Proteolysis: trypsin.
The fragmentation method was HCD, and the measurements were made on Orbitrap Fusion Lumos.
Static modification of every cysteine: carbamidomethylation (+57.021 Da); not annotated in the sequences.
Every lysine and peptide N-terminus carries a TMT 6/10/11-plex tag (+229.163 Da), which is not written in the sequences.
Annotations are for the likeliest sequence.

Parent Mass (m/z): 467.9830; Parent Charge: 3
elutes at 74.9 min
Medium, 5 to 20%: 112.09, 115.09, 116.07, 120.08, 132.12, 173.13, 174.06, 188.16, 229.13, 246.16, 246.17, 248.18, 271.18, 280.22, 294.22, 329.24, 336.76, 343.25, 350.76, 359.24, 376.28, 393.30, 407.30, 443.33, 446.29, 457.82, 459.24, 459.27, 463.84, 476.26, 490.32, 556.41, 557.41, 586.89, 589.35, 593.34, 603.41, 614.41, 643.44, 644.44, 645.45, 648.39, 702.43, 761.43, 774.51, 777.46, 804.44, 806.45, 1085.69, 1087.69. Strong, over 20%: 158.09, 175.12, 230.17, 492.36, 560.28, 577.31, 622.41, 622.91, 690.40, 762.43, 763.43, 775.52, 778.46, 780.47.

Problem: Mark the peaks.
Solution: y1+ +R (175.12), y4+ +GPF (476.26), y5+ +L (589.35), y6+ +I (702.43), b1++ +K (294.22), b2++ +L (350.76), b3++ +I (407.30), b4++ +L (463.84), b5++ +G (492.36), b7++ +PF (614.41), y1-NH3+ (158.09), y4-NH3+ (459.24), R-NH3 immonium (112.09), F immonium (120.08), tag ion (230.17)

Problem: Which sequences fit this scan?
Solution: {"KLILGPFR": "99%"}

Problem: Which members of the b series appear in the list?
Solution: b1, b2, b3, b4, b5 and b7.

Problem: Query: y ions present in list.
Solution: y1, y4, y5 and y6.

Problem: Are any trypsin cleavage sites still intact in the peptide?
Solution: 1 skipped, after K1.